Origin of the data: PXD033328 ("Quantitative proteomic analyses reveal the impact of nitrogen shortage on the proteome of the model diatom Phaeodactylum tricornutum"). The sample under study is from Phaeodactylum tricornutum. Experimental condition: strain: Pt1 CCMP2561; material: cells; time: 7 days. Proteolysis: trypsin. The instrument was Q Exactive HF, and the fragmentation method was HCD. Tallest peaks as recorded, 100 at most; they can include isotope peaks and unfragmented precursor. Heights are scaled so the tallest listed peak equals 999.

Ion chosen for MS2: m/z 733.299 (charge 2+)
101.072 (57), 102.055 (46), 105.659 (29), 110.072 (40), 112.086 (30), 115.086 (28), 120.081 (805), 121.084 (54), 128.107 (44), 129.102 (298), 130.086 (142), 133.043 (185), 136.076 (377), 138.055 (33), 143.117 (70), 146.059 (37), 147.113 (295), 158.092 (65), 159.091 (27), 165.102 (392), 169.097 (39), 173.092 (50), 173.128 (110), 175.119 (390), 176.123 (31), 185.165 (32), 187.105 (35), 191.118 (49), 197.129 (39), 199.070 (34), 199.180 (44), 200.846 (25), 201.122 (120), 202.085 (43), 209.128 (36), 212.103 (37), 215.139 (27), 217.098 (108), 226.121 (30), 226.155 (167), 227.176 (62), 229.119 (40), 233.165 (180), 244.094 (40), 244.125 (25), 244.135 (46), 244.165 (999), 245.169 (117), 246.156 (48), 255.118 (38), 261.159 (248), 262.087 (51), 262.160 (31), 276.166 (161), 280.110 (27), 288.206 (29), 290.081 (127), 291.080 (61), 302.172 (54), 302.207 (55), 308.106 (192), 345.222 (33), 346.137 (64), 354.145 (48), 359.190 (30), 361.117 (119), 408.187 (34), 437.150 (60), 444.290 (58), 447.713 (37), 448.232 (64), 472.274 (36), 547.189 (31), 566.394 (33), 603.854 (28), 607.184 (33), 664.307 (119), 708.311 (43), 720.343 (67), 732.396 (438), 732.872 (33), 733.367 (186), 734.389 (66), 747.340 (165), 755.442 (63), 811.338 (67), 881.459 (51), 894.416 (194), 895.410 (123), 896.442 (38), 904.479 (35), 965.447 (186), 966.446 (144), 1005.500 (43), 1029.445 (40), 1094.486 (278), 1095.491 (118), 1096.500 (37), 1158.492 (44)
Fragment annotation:
175.12 → y1+
448.23 → y3+
664.31 → y5+
811.34 → y6+
1029.45 → y8+
1158.49 → y9+
308.11 → b2+
437.15 → b3+
158.09 → y1-NH3+
747.34 → y6-CH4SO+
894.42 → y7-CH4SO+
965.45 → y8-CH4SO+
1094.49 → y9-CH4SO+
280.11 → a2+
361.12 → internal C[Carbamidomethyl]EA
102.06 → imm E
112.09 → imm R-NH3
120.08 → imm F
133.04 → imm C(cam)
121.08 → imm F iso1
176.12 → y1+ iso1
966.45 → y8-CH4SO+ iso1
1095.49 → y9-CH4SO+ iso1
1096.50 → y9-CH4SO+ iso2
Peptide candidates:
* FC[Carbamidomethyl]EAFM[Oxidation]SELC[Carbamidomethyl]R [very strong]
Modified residues: carbamidomethylation on C2, oxidation on M6 and carbamidomethylation on C10; Molecular formula: C61H92N16O20S3; Theoretical neutral mass: 1464.5836 Da; Bond coverage: 6 of 10; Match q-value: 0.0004; Source protein: Glutamate dehydrogenase (PHATRDRAFT_13951, B7G3X3); Position in protein: 145-155; Residues whose order the peaks leave open: F1-C2, A4-F5, S7-E8, L9-C10